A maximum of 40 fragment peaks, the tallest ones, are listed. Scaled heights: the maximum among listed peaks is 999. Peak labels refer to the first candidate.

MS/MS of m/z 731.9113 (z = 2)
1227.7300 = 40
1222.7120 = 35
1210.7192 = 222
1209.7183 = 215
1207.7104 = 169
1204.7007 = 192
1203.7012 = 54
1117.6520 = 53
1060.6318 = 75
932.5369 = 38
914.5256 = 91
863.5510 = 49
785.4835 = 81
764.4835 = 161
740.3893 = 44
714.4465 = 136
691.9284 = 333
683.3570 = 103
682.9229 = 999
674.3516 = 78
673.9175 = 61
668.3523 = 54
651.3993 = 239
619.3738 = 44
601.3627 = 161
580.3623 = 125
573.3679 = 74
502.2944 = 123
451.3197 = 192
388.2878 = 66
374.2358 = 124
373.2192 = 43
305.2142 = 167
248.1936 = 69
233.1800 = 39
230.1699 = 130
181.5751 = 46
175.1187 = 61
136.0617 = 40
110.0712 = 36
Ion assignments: {"y1 +K(+304.21)": 451.32, "y2 +E": 580.36, "y3 +A": 651.40, "y4 +I": 764.48, "y5 +V": 863.55, "y4-NH3^2": 374.24, "b2-H3PO4": 502.29, "b3-H3PO4": 601.36, "b4-H3PO4": 714.45, "b5-H3PO4": 785.48, "b6-H3PO4": 914.53, "parent-H3PO4^2": 682.92, "intact tag": 305.21}
Likeliest peptide: (+304.21)-S(+79.97)QVIAEK(+304.21) 99%
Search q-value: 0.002 | Protein: Dedicator of cytokinesis protein 5 (Dock5, B2RY04) | Protein's organism: Mus musculus

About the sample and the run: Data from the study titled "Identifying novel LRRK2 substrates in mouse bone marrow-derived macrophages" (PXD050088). The biological material was derived from Mus musculus. The protease here was trypsin. Which instrument and fragmentation? Orbitrap Eclipse and HCD.